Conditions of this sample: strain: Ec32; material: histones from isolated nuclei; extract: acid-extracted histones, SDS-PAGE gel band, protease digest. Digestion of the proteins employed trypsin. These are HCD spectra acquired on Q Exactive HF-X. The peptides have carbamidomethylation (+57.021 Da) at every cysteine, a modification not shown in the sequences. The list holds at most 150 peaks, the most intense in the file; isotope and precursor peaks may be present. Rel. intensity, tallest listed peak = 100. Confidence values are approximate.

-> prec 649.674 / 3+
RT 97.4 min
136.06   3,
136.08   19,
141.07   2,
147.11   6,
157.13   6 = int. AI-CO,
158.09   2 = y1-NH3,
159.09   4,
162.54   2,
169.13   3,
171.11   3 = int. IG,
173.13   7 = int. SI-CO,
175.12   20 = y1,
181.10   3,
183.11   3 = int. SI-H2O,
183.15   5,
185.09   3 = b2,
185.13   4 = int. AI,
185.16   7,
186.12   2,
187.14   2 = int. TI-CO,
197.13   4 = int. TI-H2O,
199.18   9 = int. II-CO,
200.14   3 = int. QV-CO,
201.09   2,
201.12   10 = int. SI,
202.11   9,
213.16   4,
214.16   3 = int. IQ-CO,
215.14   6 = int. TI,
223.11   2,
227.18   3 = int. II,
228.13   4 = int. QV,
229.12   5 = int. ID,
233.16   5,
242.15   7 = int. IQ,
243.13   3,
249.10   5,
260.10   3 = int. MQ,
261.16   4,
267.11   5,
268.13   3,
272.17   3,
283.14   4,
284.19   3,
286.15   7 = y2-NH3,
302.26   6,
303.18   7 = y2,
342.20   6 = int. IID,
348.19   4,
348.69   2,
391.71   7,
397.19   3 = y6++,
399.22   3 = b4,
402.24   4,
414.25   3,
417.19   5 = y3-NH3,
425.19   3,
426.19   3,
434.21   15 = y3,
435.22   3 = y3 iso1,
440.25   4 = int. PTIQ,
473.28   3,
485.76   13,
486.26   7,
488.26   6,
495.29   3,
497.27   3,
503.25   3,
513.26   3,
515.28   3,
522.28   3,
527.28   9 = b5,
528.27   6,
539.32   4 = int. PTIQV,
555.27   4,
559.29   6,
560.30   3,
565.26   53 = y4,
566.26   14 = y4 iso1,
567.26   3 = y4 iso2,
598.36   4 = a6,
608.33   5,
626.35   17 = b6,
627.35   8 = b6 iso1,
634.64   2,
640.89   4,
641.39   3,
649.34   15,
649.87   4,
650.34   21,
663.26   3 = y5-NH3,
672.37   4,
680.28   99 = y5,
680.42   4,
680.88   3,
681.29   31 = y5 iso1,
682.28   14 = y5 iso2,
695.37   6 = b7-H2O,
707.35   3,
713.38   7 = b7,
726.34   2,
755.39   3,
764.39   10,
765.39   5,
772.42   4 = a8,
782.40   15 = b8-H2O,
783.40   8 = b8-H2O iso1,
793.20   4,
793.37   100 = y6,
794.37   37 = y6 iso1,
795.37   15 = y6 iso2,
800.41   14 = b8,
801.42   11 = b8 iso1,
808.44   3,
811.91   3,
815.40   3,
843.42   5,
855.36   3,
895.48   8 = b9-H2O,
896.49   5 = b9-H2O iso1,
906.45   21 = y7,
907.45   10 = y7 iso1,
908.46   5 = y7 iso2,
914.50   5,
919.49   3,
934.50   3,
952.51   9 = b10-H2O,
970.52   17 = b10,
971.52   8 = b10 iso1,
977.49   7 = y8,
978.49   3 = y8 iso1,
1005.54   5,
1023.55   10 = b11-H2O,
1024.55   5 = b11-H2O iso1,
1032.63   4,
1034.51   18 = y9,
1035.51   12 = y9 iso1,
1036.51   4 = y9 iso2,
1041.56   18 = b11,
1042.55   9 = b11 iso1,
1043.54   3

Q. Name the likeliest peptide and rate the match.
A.
#1 SPTIQVSSIGAIIDMMQR | very strong, 99%

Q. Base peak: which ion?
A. The peak at m/z 793.37 belongs to y6, i.e. the last 6 residues (IDMMQR), charge 1+.

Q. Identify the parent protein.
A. E3 UFM1-protein ligase 1-like N-terminal domain-containing protein (Esi_0098_0081, D7G9I2), residues 1036 to 1053.

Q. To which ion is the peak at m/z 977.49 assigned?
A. At m/z 977.49: y8, corresponding to the last 8 residues (AIIDMMQR), charge 1+.